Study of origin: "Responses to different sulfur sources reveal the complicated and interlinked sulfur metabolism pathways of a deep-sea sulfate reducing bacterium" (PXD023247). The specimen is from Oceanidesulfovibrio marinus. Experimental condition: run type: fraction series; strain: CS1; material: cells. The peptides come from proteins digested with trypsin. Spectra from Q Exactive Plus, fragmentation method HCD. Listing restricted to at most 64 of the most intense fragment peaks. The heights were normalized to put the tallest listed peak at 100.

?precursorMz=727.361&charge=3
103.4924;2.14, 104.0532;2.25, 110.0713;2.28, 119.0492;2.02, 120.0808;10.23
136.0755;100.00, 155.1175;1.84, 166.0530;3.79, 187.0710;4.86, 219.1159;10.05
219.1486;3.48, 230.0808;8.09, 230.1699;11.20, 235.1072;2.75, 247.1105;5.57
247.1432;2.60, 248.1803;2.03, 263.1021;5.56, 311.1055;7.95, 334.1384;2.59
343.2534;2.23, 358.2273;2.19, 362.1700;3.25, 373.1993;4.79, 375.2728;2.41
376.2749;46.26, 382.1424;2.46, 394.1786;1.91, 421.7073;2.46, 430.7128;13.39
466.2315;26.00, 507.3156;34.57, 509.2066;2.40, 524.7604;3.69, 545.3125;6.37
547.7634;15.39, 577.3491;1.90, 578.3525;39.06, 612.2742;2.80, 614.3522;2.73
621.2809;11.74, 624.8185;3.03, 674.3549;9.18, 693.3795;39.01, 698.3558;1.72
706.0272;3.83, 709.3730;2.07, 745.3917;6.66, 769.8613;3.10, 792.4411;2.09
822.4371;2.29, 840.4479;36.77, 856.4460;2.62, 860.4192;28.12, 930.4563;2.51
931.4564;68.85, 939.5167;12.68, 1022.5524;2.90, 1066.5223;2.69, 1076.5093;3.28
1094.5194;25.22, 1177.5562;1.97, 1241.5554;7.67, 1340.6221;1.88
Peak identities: 376.2749 = y1 +K[TMT6plex]; 507.3156 = y2 +M; 578.3525 = y3 +A; 693.3795 = y4 +D; 840.4479 = y5 +F; 939.5167 = y6 +V; 343.2534 = b1 +[TMT6plex]-L; 545.3125 = b3 +SD; 674.3549 = b4 +E; 745.3917 = b5 +A; 860.4192 = b6 +D; 931.4564 = b7 +A; 1094.5194 = b8 +Y; 1241.5554 = b9 +M[Oxidation]; 1340.6221 = b10 +V; 822.4371 = y5-H2O; 1022.5524 = y7-CH4SO; 1076.5093 = b8-H2O; 1177.5562 = b9-CH4SO; 1066.5223 = a8; 706.0272 = parent-CH4SO 3+; 187.0710 = int. AD; 219.1159 = int. M[Oxidation]V-CO; 219.1486 = int. VF-CO; 235.1072 = int. AY; 247.1105 = int. M[Oxidation]V; 247.1432 = int. VF; 263.1021 = int. FD; 311.1055 = int. YM[Oxidation]; 334.1384 = int. FDA; 362.1700 = int. VFD; 382.1424 = int. AYM[Oxidation]; 394.1786 = int. M[Oxidation]VF; 509.2066 = int. M[Oxidation]VFD; 104.0532 = M immonium; 120.0808 = F immonium; 136.0755 = Y immonium; 230.1699 = whole tag
Candidates: {"[TMT6plex]-LSDEADAYM[Oxidation]VFDAMK[TMT6plex]": 0.99}
Elemental formula: C90[13C]8H152N18[15N]2O31S2 | Backbone bonds with an ion: 13 of 14 | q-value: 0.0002 | Source protein: DNA-binding protein (DQK91_02455, A0A6P1ZLI1) | Organism: Oceanidesulfovibrio marinus | Measured neutral mass: 2179.061 Da | Order taken from the database: S2-D3